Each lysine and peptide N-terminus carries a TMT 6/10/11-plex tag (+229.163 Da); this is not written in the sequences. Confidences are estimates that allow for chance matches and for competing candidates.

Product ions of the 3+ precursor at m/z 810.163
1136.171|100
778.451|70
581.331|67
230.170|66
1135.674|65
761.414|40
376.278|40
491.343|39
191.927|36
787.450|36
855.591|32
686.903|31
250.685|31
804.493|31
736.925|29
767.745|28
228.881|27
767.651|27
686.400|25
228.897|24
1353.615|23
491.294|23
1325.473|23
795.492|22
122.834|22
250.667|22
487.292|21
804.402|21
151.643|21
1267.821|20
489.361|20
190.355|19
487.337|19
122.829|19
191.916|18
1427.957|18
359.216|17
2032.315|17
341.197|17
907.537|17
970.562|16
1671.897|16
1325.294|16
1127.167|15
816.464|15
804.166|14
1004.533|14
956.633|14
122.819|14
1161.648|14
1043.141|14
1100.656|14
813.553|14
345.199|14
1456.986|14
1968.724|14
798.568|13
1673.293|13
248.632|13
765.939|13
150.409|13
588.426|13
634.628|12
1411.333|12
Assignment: DASTAEKPITTGPIVLK [0.99]
Modifications: only the fixed ones; Matched intensity: 37%; Backbone bonds with an ion: 10 of 16; Observed mass: 2427.467 Da
Assigned peaks:
1136.171|100 ?
778.451|70 b11-H2O++
581.331|67 b7++
230.170|66 whole tag
1135.674|65 ?
761.414|40 ?
376.278|40 y1
491.343|39 ?
191.927|36 ?
787.450|36 b11++
855.591|32 y6
686.903|31 b9++ iso1
250.685|31 ?
804.493|31 parent-NH3+++
736.925|29 b10++
767.745|28 ?
228.881|27 ?
767.651|27 ?
686.400|25 b9++
228.897|24 ?
1353.615|23 ?
491.294|23 ?
1325.473|23 ?
795.492|22 ?
122.834|22 ?
250.667|22 ?
487.292|21 ?
804.402|21 b6
151.643|21 ?
1267.821|20 y10
489.361|20 y2
190.355|19 ?
487.337|19 ?
122.829|19 ?
191.916|18 ?
1427.957|18 ?
359.216|17 ?
2032.315|17 ?
341.197|17 ?
907.537|17 ?
970.562|16 b15++
1671.897|16 ?
1325.294|16 ?
1127.167|15 ?
816.464|15 ?
804.166|14 parent-H2O+++
1004.533|14 ?
956.633|14 y7
122.819|14 ?
1161.648|14 b7
1043.141|14 ?
1100.656|14 ?
813.553|14 ?
345.199|14 b1
1456.986|14 ?
1968.724|14 ?
798.568|13 y5
1673.293|13 ?
248.632|13 ?
765.939|13 ?
150.409|13 ?
588.426|13 y3
634.628|12 ?
1411.333|12 ?

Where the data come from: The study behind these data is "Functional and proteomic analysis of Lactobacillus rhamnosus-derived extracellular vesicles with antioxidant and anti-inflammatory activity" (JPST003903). Organism: Lacticaseibacillus rhamnosus. Sample conditions: strain: BS-Pro-8 (KCTC 15876BP); material: bacterial vesicles (extracellular vesicles and cell-derived vesicles, pooled); method: TMT 6-plex, nano-LC C18, Orbitrap Exploris 480; tmt channels: extracellular vesicles and cell-derived vesicles. The protease used was trypsin. Fragmented by HCD.